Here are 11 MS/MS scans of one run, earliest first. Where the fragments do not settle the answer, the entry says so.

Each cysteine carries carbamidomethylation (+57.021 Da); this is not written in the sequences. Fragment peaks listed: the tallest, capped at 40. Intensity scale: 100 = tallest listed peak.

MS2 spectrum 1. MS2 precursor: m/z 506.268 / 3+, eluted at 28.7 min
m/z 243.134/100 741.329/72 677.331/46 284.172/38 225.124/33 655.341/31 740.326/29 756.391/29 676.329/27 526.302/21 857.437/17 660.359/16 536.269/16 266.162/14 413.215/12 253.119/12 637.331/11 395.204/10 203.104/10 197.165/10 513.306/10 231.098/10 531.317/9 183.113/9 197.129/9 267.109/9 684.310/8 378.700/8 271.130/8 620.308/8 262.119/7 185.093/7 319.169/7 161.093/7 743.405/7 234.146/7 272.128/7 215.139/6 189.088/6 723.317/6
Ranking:
1. KITSTETTEIEHK (99%)
Annotation:
m/z 243.134/100[int EI] 741.329/72[unknown] 677.331/46[b12-NH3++] 284.172/38[y2] 225.124/33[int EI-H2O] 655.341/31[y5] 740.326/29[unknown] 756.391/29[y6] 676.329/27[unknown] 526.302/21[y4] 857.437/17[y7] 660.359/16[b6] 536.269/16[unknown] 266.162/14[b5++] 413.215/12[y3] 253.119/12[unknown] 637.331/11[y5-H2O] 395.204/10[y3-H2O] 203.104/10[int TT] 197.165/10[unknown] 513.306/10[b5-H2O] 231.098/10[int TE] 531.317/9[b5] 183.113/9[unknown] 197.129/9[int IT-H2O] 267.109/9[int EH] 684.310/8[unknown] 378.700/8[y6++] 271.130/8[unknown] 620.308/8[unknown] 262.119/7[unknown] 185.093/7[int TT-H2O] 319.169/7[y5-H2O++] 161.093/7[int TS-CO] 743.405/7[unknown] 234.146/7[unknown] 272.128/7[unknown] 215.139/6[int IT] 189.088/6[int TS] 723.317/6[unknown]

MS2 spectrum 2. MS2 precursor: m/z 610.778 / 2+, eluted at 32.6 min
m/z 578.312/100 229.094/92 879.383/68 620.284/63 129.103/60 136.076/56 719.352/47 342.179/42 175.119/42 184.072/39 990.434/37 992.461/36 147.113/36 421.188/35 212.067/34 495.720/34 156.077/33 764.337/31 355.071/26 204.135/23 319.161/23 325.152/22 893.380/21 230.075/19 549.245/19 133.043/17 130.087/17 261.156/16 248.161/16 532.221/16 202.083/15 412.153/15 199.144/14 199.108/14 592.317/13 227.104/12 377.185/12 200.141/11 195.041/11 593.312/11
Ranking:
1. NNLCVAQCNK (99%)
Annotation:
m/z 578.312/100[unknown] 229.094/92[b2] 879.383/68[y7] 620.284/63[y5] 129.103/60[y1-H2O] 136.076/56[unknown] 719.352/47[y6] 342.179/42[b3] 175.119/42[unknown] 184.072/39[unknown] 990.434/37[unknown] 992.461/36[y8] 147.113/36[y1] 421.188/35[y3] 212.067/34[b2-NH3] 495.720/34[unknown] 156.077/33[unknown] 764.337/31[unknown] 355.071/26[unknown] 204.135/23[unknown] 319.161/23[unknown] 325.152/22[b3-NH3] 893.380/21[unknown] 230.075/19[unknown] 549.245/19[y4] 133.043/17[Imm-C(cam)] 130.087/17[y1-NH3] 261.156/16[y2] 248.161/16[unknown] 532.221/16[y4-NH3] 202.083/15[unknown] 412.153/15[unknown] 199.144/14[unknown] 199.108/14[unknown] 592.317/13[unknown] 227.104/12[unknown] 377.185/12[unknown] 200.141/11[unknown] 195.041/11[unknown] 593.312/11[unknown]

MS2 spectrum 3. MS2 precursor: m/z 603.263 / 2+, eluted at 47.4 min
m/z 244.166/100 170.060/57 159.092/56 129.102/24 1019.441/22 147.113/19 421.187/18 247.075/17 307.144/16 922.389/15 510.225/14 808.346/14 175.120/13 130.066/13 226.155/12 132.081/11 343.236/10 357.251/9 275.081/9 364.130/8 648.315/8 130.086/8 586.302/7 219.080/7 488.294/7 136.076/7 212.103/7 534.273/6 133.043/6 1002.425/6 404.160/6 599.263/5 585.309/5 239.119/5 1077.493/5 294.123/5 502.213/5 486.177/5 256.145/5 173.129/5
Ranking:
1. WPNCNINCK (99%)
Annotation:
m/z 244.166/100[unknown] 170.060/57[unknown] 159.092/56[Imm-W] 129.102/24[y1-H2O] 1019.441/22[y8] 147.113/19[y1] 421.187/18[y3] 247.075/17[unknown] 307.144/16[y2] 922.389/15[y7] 510.225/14[y8++] 808.346/14[y6] 175.120/13[unknown] 130.066/13[unknown] 226.155/12[unknown] 132.081/11[unknown] 343.236/10[unknown] 357.251/9[unknown] 275.081/9[unknown] 364.130/8[unknown] 648.315/8[y5] 130.086/8[y1-NH3] 586.302/7[unknown] 219.080/7[unknown] 488.294/7[unknown] 136.076/7[unknown] 212.103/7[unknown] 534.273/6[y4] 133.043/6[Imm-C(cam)] 1002.425/6[unknown] 404.160/6[y3-NH3] 599.263/5[int PNCNI] 585.309/5[unknown] 239.119/5[unknown] 1077.493/5[unknown] 294.123/5[unknown] 502.213/5[unknown] 486.177/5[int PNCN] 256.145/5[a2] 173.129/5[unknown]

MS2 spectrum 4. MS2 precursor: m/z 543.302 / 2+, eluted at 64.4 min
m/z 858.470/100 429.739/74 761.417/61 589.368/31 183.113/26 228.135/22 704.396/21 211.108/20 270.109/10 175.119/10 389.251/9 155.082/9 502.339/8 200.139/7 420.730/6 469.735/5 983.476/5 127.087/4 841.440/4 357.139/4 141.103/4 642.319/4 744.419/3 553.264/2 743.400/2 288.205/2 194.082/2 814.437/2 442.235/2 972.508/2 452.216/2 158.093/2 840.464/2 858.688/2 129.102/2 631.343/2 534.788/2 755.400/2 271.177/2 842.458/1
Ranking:
1. LNPGDSLTLR (99%)
Annotation:
m/z 858.470/100[y8] 429.739/74[y8++] 761.417/61[y7] 589.368/31[y5] 183.113/26[unknown] 228.135/22[b2] 704.396/21[y6] 211.108/20[b2-NH3] 270.109/10[int PGD] 175.119/10[y1] 389.251/9[y3] 155.082/9[int PG] 502.339/8[y4] 200.139/7[a2] 420.730/6[y8-H2O++] 469.735/5[unknown] 983.476/5[unknown] 127.087/4[int PG-CO] 841.440/4[y8-NH3] 357.139/4[int PGDS] 141.103/4[unknown] 642.319/4[unknown] 744.419/3[unknown] 553.264/2[unknown] 743.400/2[y7-H2O] 288.205/2[y2] 194.082/2[unknown] 814.437/2[unknown] 442.235/2[unknown] 972.508/2[y9] 452.216/2[unknown] 158.093/2[y1-NH3] 840.464/2[y8-H2O] 858.688/2[unknown] 129.102/2[unknown] 631.343/2[unknown] 534.788/2[p-NH3++] 755.400/2[unknown] 271.177/2[y2-NH3] 842.458/1[unknown]

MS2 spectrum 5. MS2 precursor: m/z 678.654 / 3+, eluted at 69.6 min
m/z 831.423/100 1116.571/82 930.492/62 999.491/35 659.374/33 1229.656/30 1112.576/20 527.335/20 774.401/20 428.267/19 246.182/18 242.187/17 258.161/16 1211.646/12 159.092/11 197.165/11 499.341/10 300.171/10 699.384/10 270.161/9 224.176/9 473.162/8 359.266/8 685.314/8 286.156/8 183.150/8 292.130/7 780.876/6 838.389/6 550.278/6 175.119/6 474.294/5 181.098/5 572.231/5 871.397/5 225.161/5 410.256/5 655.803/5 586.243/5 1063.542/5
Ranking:
1. NPFDHITDNEIDEYRR (90%)
Annotation:
m/z 831.423/100[unknown] 1116.571/82[unknown] 930.492/62[unknown] 999.491/35[unknown] 659.374/33[unknown] 1229.656/30[unknown] 1112.576/20[unknown] 527.335/20[unknown] 774.401/20[unknown] 428.267/19[unknown] 246.182/18[unknown] 242.187/17[unknown] 258.161/16[unknown] 1211.646/12[unknown] 159.092/11[unknown] 197.165/11[unknown] 499.341/10[unknown] 300.171/10[unknown] 699.384/10[unknown] 270.161/9[unknown] 224.176/9[unknown] 473.162/8[unknown] 359.266/8[unknown] 685.314/8[unknown] 286.156/8[unknown] 183.150/8[unknown] 292.130/7[unknown] 780.876/6[y12++] 838.389/6[y13++] 550.278/6[unknown] 175.119/6[y1] 474.294/5[unknown] 181.098/5[unknown] 572.231/5[unknown] 871.397/5[unknown] 225.161/5[unknown] 410.256/5[unknown] 655.803/5[y10++] 586.243/5[unknown] 1063.542/5[unknown]

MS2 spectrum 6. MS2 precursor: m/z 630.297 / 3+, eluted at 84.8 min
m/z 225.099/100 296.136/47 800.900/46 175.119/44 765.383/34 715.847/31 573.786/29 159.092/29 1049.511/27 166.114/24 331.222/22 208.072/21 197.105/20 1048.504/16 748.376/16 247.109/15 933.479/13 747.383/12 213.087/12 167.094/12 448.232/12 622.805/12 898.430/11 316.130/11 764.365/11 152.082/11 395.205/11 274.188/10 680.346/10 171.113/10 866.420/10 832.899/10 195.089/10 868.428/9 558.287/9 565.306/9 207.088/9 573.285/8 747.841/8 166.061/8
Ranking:
1. SHAVWEM[+15.9949]VMNELDRR (45%)
2. SHAVWEMVM[+15.9949]NELDRR (45%)
Annotation (top candidate):
m/z 225.099/100[b2] 296.136/47[b3] 800.900/46[y13-CH4SO++] 175.119/44[y1] 765.383/34[unknown] 715.847/31[y11-CH4SO++] 573.786/29[unknown] 159.092/29[Imm-W] 1049.511/27[unknown] 166.114/24[y2++] 331.222/22[y2] 208.072/21[unknown] 197.105/20[a2] 1048.504/16[unknown] 748.376/16[unknown] 247.109/15[unknown] 933.479/13[unknown] 747.383/12[unknown] 213.087/12[unknown] 167.094/12[unknown] 448.232/12[unknown] 622.805/12[unknown] 898.430/11[unknown] 316.130/11[int WE] 764.365/11[unknown] 152.082/11[unknown] 395.205/11[b4] 274.188/10[unknown] 680.346/10[unknown] 171.113/10[int AV] 866.420/10[unknown] 832.899/10[y13++] 195.089/10[unknown] 868.428/9[unknown] 558.287/9[unknown] 565.306/9[unknown] 207.088/9[b2-H2O] 573.285/8[unknown] 747.841/8[y11++] 166.061/8[unknown]

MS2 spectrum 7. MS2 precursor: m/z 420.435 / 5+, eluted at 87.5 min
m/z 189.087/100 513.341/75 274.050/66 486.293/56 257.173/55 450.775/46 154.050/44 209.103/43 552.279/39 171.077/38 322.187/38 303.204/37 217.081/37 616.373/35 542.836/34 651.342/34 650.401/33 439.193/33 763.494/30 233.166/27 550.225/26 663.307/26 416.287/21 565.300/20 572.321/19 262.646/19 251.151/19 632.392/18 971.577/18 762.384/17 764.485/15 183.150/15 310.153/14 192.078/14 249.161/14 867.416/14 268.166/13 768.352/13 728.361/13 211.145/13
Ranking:
1. SEATHELVFIAHLHPLGVK (99%)
Annotation:
m/z 189.087/100[a2] 513.341/75[y5] 274.050/66[unknown] 486.293/56[y9++] 257.173/55[y5++] 450.775/46[y8++] 154.050/44[unknown] 209.103/43[int AH] 552.279/39[unknown] 171.077/38[unknown] 322.187/38[int IAH] 303.204/37[y3] 217.081/37[b2] 616.373/35[y11++] 542.836/34[y10++] 651.342/34[b18+++] 650.401/33[y6] 439.193/33[int EATH] 763.494/30[y7] 233.166/27[unknown] 550.225/26[unknown] 663.307/26[unknown] 416.287/21[y4] 565.300/20[unknown] 572.321/19[unknown] 262.646/19[unknown] 251.151/19[int HL] 632.392/18[unknown] 971.577/18[y9] 762.384/17[unknown] 764.485/15[unknown] 183.150/15[int PL-CO] 310.153/14[int ATH] 192.078/14[unknown] 249.161/14[unknown] 867.416/14[b8] 268.166/13[int PLG] 768.352/13[b7] 728.361/13[unknown] 211.145/13[int PL]

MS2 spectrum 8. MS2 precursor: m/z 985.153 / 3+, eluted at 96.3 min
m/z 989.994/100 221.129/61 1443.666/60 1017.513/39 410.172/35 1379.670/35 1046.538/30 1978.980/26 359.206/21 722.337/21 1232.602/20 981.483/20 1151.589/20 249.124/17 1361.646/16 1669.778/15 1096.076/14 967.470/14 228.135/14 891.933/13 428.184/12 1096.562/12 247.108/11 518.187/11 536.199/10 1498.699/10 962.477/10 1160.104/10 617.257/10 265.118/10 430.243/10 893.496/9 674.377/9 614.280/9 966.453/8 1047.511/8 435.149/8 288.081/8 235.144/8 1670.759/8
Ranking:
1. TFGDDVQVIPVLGNHESQPTNQFAPSR (99%)
Annotation:
m/z 989.994/100[y18++] 221.129/61[a2] 1443.666/60[unknown] 1017.513/39[y9] 410.172/35[unknown] 1379.670/35[unknown] 1046.538/30[y19++] 1978.980/26[y18] 359.206/21[y3] 722.337/21[unknown] 1232.602/20[y11] 981.483/20[y18-NH3++] 1151.589/20[y21-NH3++] 249.124/17[b2] 1361.646/16[y12] 1669.778/15[y15] 1096.076/14[y20++] 967.470/14[unknown] 228.135/14[int VQ] 891.933/13[y16++] 428.184/12[unknown] 1096.562/12[unknown] 247.108/11[unknown] 518.187/11[b5-H2O] 536.199/10[b5] 1498.699/10[y13] 962.477/10[unknown] 1160.104/10[y21++] 617.257/10[b6-H2O] 265.118/10[unknown] 430.243/10[y4] 893.496/9[unknown] 674.377/9[unknown] 614.280/9[unknown] 966.453/8[unknown] 1047.511/8[unknown] 435.149/8[unknown] 288.081/8[int GDD] 235.144/8[unknown] 1670.759/8[unknown]

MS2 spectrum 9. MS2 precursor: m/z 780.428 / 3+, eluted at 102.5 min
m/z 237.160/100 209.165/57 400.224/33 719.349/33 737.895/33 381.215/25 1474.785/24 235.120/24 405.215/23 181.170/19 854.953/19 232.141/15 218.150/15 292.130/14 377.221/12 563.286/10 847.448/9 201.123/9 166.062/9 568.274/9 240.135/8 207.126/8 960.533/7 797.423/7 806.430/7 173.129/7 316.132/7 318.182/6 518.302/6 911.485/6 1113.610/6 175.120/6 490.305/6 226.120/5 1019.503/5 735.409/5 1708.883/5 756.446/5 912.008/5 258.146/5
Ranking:
1. ISGFLLPHPGFNVLKPQFDGR (99%)
Annotation:
m/z 237.160/100[unknown] 209.165/57[unknown] 400.224/33[unknown] 719.349/33[y6] 737.895/33[y13++] 381.215/25[unknown] 1474.785/24[y13] 235.120/24[unknown] 405.215/23[b4] 181.170/19[unknown] 854.953/19[y15++] 232.141/15[y2] 218.150/15[unknown] 292.130/14[int SGF] 377.221/12[a4] 563.286/10[unknown] 847.448/9[y7] 201.123/9[b2] 166.062/9[unknown] 568.274/9[unknown] 240.135/8[b3-H2O] 207.126/8[unknown] 960.533/7[y8] 797.423/7[y14-H2O++] 806.430/7[y14++] 173.129/7[a2] 316.132/7[unknown] 318.182/6[int GFL] 518.302/6[b5] 911.485/6[y16++] 1113.610/6[y20++] 175.120/6[y1] 490.305/6[a5] 226.120/5[unknown] 1019.503/5[unknown] 735.409/5[unknown] 1708.883/5[y15] 756.446/5[unknown] 912.008/5[unknown] 258.146/5[b3]

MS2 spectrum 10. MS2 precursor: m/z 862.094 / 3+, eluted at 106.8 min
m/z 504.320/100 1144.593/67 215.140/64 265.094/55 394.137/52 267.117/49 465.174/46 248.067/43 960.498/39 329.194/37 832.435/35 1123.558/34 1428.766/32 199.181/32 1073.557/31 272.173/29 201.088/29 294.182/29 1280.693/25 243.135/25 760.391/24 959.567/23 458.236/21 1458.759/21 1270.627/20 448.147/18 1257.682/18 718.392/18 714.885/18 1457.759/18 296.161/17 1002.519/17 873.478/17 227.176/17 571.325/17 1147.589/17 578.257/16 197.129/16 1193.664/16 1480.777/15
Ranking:
1. LITSGQLQTDQEFYQNFIEGPR (90%)
Annotation:
m/z 504.320/100[unknown] 1144.593/67[unknown] 215.140/64[unknown] 265.094/55[unknown] 394.137/52[unknown] 267.117/49[unknown] 465.174/46[unknown] 248.067/43[unknown] 960.498/39[y8] 329.194/37[y3] 832.435/35[y7] 1123.558/34[y9] 1428.766/32[unknown] 199.181/32[a2] 1073.557/31[unknown] 272.173/29[y2] 201.088/29[unknown] 294.182/29[unknown] 1280.693/25[unknown] 243.135/25[unknown] 760.391/24[unknown] 959.567/23[unknown] 458.236/21[y4] 1458.759/21[unknown] 1270.627/20[y10] 448.147/18[unknown] 1257.682/18[unknown] 718.392/18[y6] 714.885/18[unknown] 1457.759/18[unknown] 296.161/17[unknown] 1002.519/17[unknown] 873.478/17[unknown] 227.176/17[b2] 571.325/17[y5] 1147.589/17[unknown] 578.257/16[unknown] 197.129/16[unknown] 1193.664/16[unknown] 1480.777/15[unknown]
Looks chimeric with: EIAESSFVQEVPIFK (2+), giving b2 243.135, y2 294.182, y4 504.320, y10 1193.664, y11 1280.693, y13 1480.777

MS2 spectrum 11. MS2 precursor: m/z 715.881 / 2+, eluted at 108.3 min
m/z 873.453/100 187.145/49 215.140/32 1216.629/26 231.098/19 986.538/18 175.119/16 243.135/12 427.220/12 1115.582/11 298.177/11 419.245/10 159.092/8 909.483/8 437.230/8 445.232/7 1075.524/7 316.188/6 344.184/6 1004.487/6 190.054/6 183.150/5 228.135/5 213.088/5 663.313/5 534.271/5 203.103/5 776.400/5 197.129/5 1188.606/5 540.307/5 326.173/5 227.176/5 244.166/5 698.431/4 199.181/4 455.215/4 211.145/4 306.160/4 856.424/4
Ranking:
1. TLTELPLEDIMR (99%)
Annotation:
m/z 873.453/100[y7] 187.145/49[a2] 215.140/32[b2] 1216.629/26[y10] 231.098/19[int TE] 986.538/18[y8] 175.119/16[y1] 243.135/12[int EL] 427.220/12[b4-H2O] 1115.582/11[y9] 298.177/11[b3-H2O] 419.245/10[y3] 159.092/8[unknown] 909.483/8[unknown] 437.230/8[y7++] 445.232/7[b4] 1075.524/7[unknown] 316.188/6[b3] 344.184/6[int LTE] 1004.487/6[unknown] 190.054/6[unknown] 183.150/5[int LP-CO] 228.135/5[unknown] 213.088/5[int TE-H2O] 663.313/5[y5] 534.271/5[y4] 203.103/5[int TE-CO] 776.400/5[y6] 197.129/5[b2-H2O] 1188.606/5[unknown] 540.307/5[b5-H2O] 326.173/5[int LTE-H2O] 227.176/5[unknown] 244.166/5[unknown] 698.431/4[unknown] 199.181/4[unknown] 455.215/4[int PLED] 211.145/4[int LP] 306.160/4[y2] 856.424/4[y7-NH3]

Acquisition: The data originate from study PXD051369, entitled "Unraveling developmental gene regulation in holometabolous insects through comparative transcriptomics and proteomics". Sample: Bombyx mori. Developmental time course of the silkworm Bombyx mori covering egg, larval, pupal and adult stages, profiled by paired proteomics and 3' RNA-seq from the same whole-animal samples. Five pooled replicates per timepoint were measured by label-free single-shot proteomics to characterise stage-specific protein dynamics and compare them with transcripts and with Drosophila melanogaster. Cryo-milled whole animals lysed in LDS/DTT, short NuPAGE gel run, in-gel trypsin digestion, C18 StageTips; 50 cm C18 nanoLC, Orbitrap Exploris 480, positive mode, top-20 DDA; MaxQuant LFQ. Conditions of this sample: material: whole animal; time: pupa, day 3 post-pupation; stage: pupa. The peptides come from proteins digested with trypsin. Tandem mass spectra were obtained on Orbitrap Exploris 480 by means of HCD fragmentation.